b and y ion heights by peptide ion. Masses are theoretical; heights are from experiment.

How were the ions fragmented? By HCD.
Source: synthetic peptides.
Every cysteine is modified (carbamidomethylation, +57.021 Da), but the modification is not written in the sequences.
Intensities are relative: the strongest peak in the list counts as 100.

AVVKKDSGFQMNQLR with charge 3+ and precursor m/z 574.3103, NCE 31
[1195.552,5] (y10)
[1060.579,3] (b10)
[993.493,5] (y8)
[936.472,3] (y7)
[932.520,11] (b9)
[825.443,3] (y14++)
[789.404,43] (y6)
[785.452,5] (b8)
[775.909,59] (y13++)
[726.375,35] (y12++)
[717.364,3] (b13++)
[661.345,100] (y5)
[653.335,5] (b12++)
[641.398,3] (b6)
[598.280,3] (y10++)
[596.313,3] (b11++)
[530.793,14] (b10++)
[530.305,70] (y4)
[466.764,3] (b9++)
[416.262,16] (y3)
[395.205,8] (y6++)
[331.176,5] (y5++)
[288.203,14] (y2)
[270.181,8] (b3)
[175.119,27] (y1)
[171.113,54] (b2)

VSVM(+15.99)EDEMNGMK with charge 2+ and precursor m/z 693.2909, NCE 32
[1286.506,18] (y11)
[1199.474,16] (y10)
[1100.406,84] (y9)
[953.370,100] (y8)
[824.328,54] (y7)
[709.301,31] (y6)
[677.281,3] (b6)
[643.757,3] (y11++)
[600.241,17] (y10++)
[580.258,26] (y5)
[562.254,2] (b5)
[550.706,56] (y9++)
[449.218,24] (y4)
[433.212,7] (b4)
[335.175,18] (y3)
[286.176,8] (b3)
[278.153,6] (y2)
[187.108,47] (b2)
[147.113,19] (y1)

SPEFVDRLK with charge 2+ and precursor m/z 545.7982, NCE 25
[944.484,22] (b8)
[906.504,44] (y7)
[777.462,67] (y6)
[675.298,22] (b6)
[630.393,56] (y5)
[531.325,33] (y4)
[502.282,100] (y8++)
[461.203,22] (b4)
[453.756,44] (y7++)
[416.298,33] (y3)
[314.135,44] (b3)
[185.092,33] (b2)
[147.113,11] (y1)

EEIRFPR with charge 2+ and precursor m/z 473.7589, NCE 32
[772.399,6] (b6)
[675.346,6] (b5)
[528.278,10] (b4)
[419.240,29] (y3)
[409.238,27] (y6++)
[344.716,100] (y5++)
[288.174,3] (y4++)
[272.172,22] (y2)
[259.092,13] (b2)
[175.119,22] (y1)

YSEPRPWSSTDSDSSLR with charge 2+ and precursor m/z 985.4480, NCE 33
[1508.629,20] (b13)
[1337.597,20] (y12)
[1306.570,20] (b11)
[1054.465,5] (y10)
[967.433,5] (y9)
[795.879,100] (y14++)
[664.326,35] (y6)
[633.299,10] (b5)
[462.267,55] (y4)
[175.119,20] (y1)

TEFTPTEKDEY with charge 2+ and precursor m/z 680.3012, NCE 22
[1178.521,15] (b10)
[1129.505,33] (y9)
[1049.479,4] (b9)
[982.436,27] (y8)
[881.389,100] (y7)
[806.357,2] (b7)
[784.336,3] (y6)
[683.288,4] (y5)
[629.777,1] (y10++)
[589.764,23] (b10++)
[576.266,3] (b5)
[565.256,14] (y9++)
[554.246,6] (y4)
[525.243,3] (b9++)
[491.722,4] (y8++)
[479.214,46] (b4)
[441.198,21] (y7++)
[426.151,1] (y3)
[378.166,36] (b3)
[311.124,2] (y2)
[231.098,83] (b2)
[182.081,21] (y1)

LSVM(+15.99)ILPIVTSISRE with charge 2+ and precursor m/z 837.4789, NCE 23
[1374.766,4] (y12)
[1227.731,9] (y11)
[1114.647,27] (y10)
[1001.563,100] (y9)
[982.601,4] (b9)
[883.532,2] (b8)
[791.426,7] (y7)
[780.937,2] (y14++)
[763.952,5] (b14++)
[737.421,14] (y13++)
[692.357,9] (y6)
[687.887,9] (y12++)
[673.395,36] (b6)
[591.310,4] (y5)
[560.311,30] (b5)
[447.227,18] (b4)
[391.194,5] (y3)

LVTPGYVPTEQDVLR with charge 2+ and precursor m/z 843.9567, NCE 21
[1474.754,1] (y13)
[1373.706,9] (y12)
[1276.653,1] (y11)
[1219.632,1] (y10)
[1057.556,4] (b10)
[1056.568,6] (y9)
[957.500,29] (y8)
[737.880,48] (y13++)
[730.413,15] (b7)
[687.357,100] (y12++)
[631.345,6] (b6)
[314.207,10] (b3)
[213.160,7] (b2)